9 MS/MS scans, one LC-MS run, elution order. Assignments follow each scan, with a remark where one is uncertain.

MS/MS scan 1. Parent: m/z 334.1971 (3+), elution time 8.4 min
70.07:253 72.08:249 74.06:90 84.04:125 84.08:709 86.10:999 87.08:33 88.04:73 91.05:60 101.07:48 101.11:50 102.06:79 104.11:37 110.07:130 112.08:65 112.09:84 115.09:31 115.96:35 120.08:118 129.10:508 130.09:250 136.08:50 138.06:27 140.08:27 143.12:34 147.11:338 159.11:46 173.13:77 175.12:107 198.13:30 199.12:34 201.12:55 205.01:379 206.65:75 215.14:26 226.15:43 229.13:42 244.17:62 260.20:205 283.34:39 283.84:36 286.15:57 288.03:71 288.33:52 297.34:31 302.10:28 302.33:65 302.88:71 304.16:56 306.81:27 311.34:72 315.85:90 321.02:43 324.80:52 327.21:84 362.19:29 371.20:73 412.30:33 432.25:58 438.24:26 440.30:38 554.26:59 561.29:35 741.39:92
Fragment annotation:
y1: 147.11
y1(2+): 74.06
y2: 260.20
y4: 432.25
y5: 561.29
b1: 199.12
b2: 327.21
b3: 440.30
b6: 741.39
b6(2+): 371.20
y1-H2O: 129.10
y1-NH3: 130.09
b6-H2O(2+): 362.19
a3: 412.30
int EGD: 302.10
immonium E-H2O: 84.04
immonium K-NH3: 84.08
immonium L/I: 86.10
immonium D: 88.04
immonium K: 101.11
immonium E: 102.06
immonium R-NH3: 112.09
Peptide: [Acetyl]-RKLEGDLK, probability 70%

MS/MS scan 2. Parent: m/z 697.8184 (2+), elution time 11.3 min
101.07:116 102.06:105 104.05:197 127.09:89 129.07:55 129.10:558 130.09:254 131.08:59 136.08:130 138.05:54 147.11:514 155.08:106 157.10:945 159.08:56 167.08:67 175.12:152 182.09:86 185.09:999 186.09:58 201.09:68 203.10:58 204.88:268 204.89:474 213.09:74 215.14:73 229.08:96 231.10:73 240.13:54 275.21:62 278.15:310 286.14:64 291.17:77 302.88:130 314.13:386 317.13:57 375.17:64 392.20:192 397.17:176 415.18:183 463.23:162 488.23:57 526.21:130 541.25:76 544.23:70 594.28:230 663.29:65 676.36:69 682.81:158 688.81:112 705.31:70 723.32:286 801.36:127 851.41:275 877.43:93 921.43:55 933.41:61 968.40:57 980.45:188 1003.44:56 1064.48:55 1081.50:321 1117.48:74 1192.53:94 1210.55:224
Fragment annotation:
y1: 147.11
y2: 278.15
y3: 392.20
y4: 463.23
y5: 594.28
y6: 723.32
y7: 851.41
y8: 980.45
y9: 1081.50
y9(2+): 541.25
y10: 1210.55
b2: 185.09
b3: 314.13
b4: 415.18
b5: 544.23
b7: 801.36
b9: 1003.44
b10: 1117.48
y1-H2O: 129.10
y1-NH3: 130.09
y3-NH3: 375.17
y6-H2O: 705.31
y9-NH3: 1064.48
y10-H2O: 1192.53
b2-H2O: 167.08
b4-H2O: 397.17
b5-H2O: 526.21
a2: 157.10
a3: 286.14
parent-H2O(2+): 688.81
int AN: 186.09
int AE: 201.09
int ET-CO: 203.10
int ET-H2O: 213.09
int ET: 231.10
int MAN: 317.13
int ETEK: 488.23
immonium E: 102.06
immonium M: 104.05
Peptide: [Delta:H(2)C(2)]-SAETEKEMANMK, probability 90%
Modified residues: an acetaldehyde adduct on the N-terminus; Theoretical neutral mass: 1393.6218 Da; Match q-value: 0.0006; Residues the ladder does not order: S1-A2

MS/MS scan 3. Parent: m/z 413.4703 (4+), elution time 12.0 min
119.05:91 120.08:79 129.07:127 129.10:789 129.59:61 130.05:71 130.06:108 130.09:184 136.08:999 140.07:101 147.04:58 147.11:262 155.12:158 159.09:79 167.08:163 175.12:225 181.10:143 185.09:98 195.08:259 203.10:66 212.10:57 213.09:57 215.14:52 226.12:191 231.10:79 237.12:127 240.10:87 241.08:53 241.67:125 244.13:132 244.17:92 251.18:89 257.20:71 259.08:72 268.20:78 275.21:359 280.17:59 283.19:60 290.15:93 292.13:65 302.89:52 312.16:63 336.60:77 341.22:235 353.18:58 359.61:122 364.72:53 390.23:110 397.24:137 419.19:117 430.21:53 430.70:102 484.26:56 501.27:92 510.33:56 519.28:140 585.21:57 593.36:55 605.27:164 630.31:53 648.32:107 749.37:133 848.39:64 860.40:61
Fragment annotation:
y1: 147.11
y2: 275.21
y3: 390.23
y4: 519.28
y5: 648.32
y6: 749.37
b2: 268.20
b3: 397.24
b4: 510.33
y1-H2O: 129.10
y1-NH3: 130.09
y2-H2O: 257.20
y2-NH3(2+): 129.59
y4-H2O: 501.27
y5-H2O: 630.31
y7-NH3: 860.40
y7-H2O(2+): 430.21
y7-NH3(2+): 430.70
b2-NH3: 251.18
b5-H2O: 593.36
immonium Y: 136.08
Peptide: [Delta:H(2)C(2)]-IKELTYQTEEDKK, probability 85%
Modified residues: an acetaldehyde adduct on the N-terminus; Theoretical neutral mass: 1649.8512 Da; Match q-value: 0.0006; Residues the ladder does not order: I1-K2, T5-Q7

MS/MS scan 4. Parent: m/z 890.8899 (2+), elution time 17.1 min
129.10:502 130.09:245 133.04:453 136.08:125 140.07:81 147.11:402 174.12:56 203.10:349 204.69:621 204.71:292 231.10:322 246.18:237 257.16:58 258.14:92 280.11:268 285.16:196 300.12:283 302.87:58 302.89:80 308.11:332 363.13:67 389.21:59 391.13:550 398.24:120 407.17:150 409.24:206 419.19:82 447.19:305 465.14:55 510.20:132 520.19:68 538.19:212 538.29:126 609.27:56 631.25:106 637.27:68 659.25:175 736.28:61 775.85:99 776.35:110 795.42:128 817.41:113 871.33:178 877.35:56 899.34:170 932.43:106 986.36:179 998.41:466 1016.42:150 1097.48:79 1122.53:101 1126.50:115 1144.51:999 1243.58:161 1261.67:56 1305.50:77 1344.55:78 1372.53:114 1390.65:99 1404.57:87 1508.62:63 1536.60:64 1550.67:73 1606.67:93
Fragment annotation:
y1: 147.11
y2: 246.18
y3: 409.24
y4: 538.29
y6: 795.42
y9: 1144.51
y10: 1243.58
y11: 1390.65
y12: 1550.67
y12(2+): 775.85
b2: 231.10
b3: 391.13
b4: 538.19
b5: 637.27
b7: 871.33
b8: 986.36
b11: 1372.53
y1-H2O: 129.10
y1-NH3: 130.09
y9-H2O: 1126.50
b4-H2O: 520.19
a2: 203.10
a3: 363.13
a4: 510.20
a5: 609.27
int KE: 258.14
int C[Carbamidomethyl]F-CO: 280.11
int C[Carbamidomethyl]F: 308.11
int C[Carbamidomethyl]FV: 407.17
int PD[Cation:Na]DKEE: 736.28
immonium C(cam): 133.04
immonium Y: 136.08
y12(2+) isotope: 776.35
Peptide: TEC[Carbamidomethyl]FVPDDKEEYVK plus a sodium ion in place of a proton (+21.982 Da), site not determined, probability 90%

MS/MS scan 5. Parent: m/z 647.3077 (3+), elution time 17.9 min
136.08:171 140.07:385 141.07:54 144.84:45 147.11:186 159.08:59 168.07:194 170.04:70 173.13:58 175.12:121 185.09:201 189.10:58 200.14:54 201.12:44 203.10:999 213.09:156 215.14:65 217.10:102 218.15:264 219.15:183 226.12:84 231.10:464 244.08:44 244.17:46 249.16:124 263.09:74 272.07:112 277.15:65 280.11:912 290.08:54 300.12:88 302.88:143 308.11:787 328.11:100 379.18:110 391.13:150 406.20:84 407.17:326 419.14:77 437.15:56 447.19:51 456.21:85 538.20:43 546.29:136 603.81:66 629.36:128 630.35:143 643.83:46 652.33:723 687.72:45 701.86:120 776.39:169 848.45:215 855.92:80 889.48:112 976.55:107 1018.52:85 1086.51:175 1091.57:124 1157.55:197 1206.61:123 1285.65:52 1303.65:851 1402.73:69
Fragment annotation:
y1: 147.11
y2: 218.15
y7: 848.45
y8: 976.55
y9: 1091.57
y9(2+): 546.29
y10: 1206.61
y10(2+): 603.81
y11: 1303.65
y11(2+): 652.33
y12: 1402.73
y12(2+): 701.86
b2: 231.10
b3: 391.13
b4: 538.20
y2-H2O: 200.14
y2-NH3: 201.12
y11-H2O: 1285.65
b2-H2O: 213.09
a2: 203.10
int EC[Carbamidomethyl]-H2O: 272.07
int C[Carbamidomethyl]F-CO: 280.11
int EC[Carbamidomethyl]: 290.08
int C[Carbamidomethyl]F: 308.11
int PDD: 328.11
int C[Carbamidomethyl]FV: 407.17
int EC[Carbamidomethyl]F-H2O: 419.14
int EC[Carbamidomethyl]F: 437.15
int PDDK: 456.21
immonium Y: 136.08
Peptide: TEC[Carbamidomethyl]FVPDDKE[Dehydrated]EYVKAK, probability 40% / TEC[Carbamidomethyl]FVPDDKEE[Dehydrated]YVKAK, probability 40%
Too few site-determining ions to place the modification firmly.

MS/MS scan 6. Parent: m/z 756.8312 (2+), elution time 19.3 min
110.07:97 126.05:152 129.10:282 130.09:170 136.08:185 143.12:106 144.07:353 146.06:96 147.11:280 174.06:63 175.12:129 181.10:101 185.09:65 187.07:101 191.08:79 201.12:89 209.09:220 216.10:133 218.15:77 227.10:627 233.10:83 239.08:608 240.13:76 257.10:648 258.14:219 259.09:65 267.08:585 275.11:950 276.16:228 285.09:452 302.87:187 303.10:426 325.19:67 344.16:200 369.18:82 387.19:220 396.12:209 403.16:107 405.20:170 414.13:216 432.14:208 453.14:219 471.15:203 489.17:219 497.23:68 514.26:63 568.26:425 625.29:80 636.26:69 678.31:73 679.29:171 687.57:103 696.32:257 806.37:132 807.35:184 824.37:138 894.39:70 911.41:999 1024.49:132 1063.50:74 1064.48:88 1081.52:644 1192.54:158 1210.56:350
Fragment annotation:
y1: 147.11
y2: 276.16
y3: 405.20
y4: 568.26
y5: 696.32
y6: 824.37
y7: 911.41
y8: 1024.49
y9: 1081.52
y10: 1210.56
b2: 303.10
b3: 432.14
b4: 489.17
y1-H2O: 129.10
y1-NH3: 130.09
y2-H2O: 258.14
y3-H2O: 387.19
y5-H2O: 678.31
y5-NH3: 679.29
y6-H2O: 806.37
y6-NH3: 807.35
y7-NH3: 894.39
y9-H2O: 1063.50
y9-NH3: 1064.48
y10-H2O: 1192.54
b2-H2O: 285.09
b3-H2O: 414.13
b4-H2O: 471.15
a1: 144.07
a2: 275.11
int EG: 187.07
int LS: 201.12
int SQ: 216.10
int EE: 259.09
int SQQ: 344.16
immonium Y: 136.08
Peptide: [Acetyl]-EMEGLSQQYEEK, probability 75%

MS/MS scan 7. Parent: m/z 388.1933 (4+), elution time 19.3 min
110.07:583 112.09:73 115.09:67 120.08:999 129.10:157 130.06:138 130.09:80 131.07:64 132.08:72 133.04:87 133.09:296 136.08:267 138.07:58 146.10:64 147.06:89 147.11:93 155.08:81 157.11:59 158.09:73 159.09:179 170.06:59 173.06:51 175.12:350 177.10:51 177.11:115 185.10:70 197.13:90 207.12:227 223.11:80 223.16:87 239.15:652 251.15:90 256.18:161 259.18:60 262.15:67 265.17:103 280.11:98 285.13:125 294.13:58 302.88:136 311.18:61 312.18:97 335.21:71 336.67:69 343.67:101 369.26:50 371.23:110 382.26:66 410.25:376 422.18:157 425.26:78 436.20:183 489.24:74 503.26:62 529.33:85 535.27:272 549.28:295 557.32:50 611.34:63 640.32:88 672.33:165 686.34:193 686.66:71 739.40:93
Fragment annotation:
y1: 175.12
y2: 262.15
y3: 436.20
y4: 549.28
y5: 686.34
y5(2+): 343.67
b2: 256.18
b4: 410.25
b5: 557.32
y1-H2O: 157.11
y1-NH3: 158.09
b2-NH3: 239.15
b2-NH3(2+): 120.08
a4: 382.26
a5: 529.33
int PG: 155.08
int HL-CO: 223.16
int HL: 251.15
int FH: 285.13
int RPG: 311.18
immonium H: 110.07
immonium R-NH3: 112.09
immonium C(cam): 133.04
Peptide: VRPGFC[Carbamidomethyl]FHLC[Propionamide]SR, probability 90%
Modified residues: carbamidomethylation on C6 and propionamide on C10; Theoretical neutral mass: 1548.7442 Da; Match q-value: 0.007; Residues the ladder does not order: V1-R2, P3-G4, C6-F7

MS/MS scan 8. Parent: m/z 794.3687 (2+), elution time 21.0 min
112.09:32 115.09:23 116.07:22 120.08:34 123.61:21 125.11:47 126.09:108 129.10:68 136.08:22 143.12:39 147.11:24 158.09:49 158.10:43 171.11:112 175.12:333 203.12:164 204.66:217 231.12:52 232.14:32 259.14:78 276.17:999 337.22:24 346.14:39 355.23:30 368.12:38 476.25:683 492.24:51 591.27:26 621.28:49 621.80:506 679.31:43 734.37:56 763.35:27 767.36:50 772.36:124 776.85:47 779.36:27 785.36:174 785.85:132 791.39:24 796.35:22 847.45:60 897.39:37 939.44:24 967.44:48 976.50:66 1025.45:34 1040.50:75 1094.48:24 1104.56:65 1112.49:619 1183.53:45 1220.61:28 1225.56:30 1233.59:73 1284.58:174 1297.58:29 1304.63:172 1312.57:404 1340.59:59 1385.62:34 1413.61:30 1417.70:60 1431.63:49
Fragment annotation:
y1: 175.12
y2: 276.17
y4: 476.25
y5: 591.27
y7: 791.39
y11: 1220.61
y12(2+): 679.31
b2: 231.12
b3: 368.12
b10: 1112.49
b11: 1183.53
b12: 1312.57
b13: 1413.61
y1-NH3: 158.09
y2-NH3: 259.14
y12-NH3: 1340.59
b10-H2O: 1094.48
a2: 203.12
a12: 1284.58
a13: 1385.62
parent-H2O(2+): 785.36
parent-NH3(2+): 785.85
immonium R-NH3: 112.09
Peptide: MVDSLQTSLDAETR with a sodium ion in place of a proton (+21.982 Da); the site is not settled, probability 90%

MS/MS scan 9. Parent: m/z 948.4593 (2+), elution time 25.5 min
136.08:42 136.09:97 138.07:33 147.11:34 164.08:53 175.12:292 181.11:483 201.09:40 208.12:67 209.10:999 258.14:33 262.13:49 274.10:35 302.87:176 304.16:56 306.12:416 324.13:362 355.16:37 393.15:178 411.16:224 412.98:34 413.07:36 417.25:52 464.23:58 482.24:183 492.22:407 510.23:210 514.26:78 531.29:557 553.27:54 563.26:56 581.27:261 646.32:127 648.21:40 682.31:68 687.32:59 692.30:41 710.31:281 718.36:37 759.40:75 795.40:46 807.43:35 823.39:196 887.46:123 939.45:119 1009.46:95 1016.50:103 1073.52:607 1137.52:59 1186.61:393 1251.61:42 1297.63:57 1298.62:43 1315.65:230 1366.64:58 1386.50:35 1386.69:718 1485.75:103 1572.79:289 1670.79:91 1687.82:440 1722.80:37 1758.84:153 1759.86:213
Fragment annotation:
y1: 175.12
y2: 304.16
y3: 417.25
y4: 531.29
y5: 646.32
y6: 759.40
y7: 887.46
y8: 1016.50
y9: 1073.52
y10: 1186.61
y11: 1315.65
y12: 1386.69
y13: 1485.75
y14: 1572.79
y15: 1687.82
y16: 1758.84
b2: 209.10
b3: 324.13
b4: 411.16
b5: 510.23
b6: 581.27
b7: 710.31
b8: 823.39
b10: 1009.46
b11: 1137.52
y4-NH3: 514.26
y11-H2O: 1297.63
y11-NH3: 1298.62
y15-NH3: 1670.79
b3-H2O: 306.12
b4-H2O: 393.15
b5-H2O: 492.22
b6-H2O: 563.26
b7-H2O: 692.30
a2: 181.11
a5: 482.24
a6: 553.27
a7: 682.31
a8: 795.40
parent-H2O(2+): 939.45
int AE: 201.09
int SVA: 258.14
int ADS: 274.10
y16 isotope: 1759.86
Peptide: HADSVAELGEQIDNLQ[Deamidated]R, probability 99%
Modified residues: deamidation on Q16; Theoretical neutral mass: 1894.9021 Da; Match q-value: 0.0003; Residues the ladder does not order: none

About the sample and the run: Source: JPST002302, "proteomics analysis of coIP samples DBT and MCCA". Organism(s): Mus musculus. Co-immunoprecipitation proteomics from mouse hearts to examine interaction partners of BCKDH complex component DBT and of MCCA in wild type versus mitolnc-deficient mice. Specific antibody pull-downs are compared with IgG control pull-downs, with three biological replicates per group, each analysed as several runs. Experimental condition: genotype: wild type; treatment: IgG control pull-down. Enzyme used for proteolysis: trypsin. Run on Q Exactive, fragmented with HCD.